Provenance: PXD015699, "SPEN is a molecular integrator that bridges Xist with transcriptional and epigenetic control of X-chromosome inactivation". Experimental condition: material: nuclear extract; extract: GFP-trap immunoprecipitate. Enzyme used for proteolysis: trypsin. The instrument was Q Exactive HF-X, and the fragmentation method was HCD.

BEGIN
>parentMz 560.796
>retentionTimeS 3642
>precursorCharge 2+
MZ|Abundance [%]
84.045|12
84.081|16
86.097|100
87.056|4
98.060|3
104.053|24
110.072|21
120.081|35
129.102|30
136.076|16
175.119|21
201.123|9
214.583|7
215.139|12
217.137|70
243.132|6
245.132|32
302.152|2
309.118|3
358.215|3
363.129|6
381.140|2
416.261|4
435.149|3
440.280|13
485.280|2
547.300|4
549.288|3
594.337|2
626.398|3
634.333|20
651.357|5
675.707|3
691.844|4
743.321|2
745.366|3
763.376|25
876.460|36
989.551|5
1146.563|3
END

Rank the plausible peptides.
1. MLLESMQIR	very high

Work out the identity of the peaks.
y1 175.119
y3 416.261
y4 547.300
y5 634.333
y6 763.376
y7 876.460
y8 989.551
b2 245.132
b3 358.215
y6-H2O 745.366
a2 217.137
int. LE-CO 215.139
int. LE 243.132
immonium E-H2O 84.045
immonium L/I 86.097
immonium M 104.053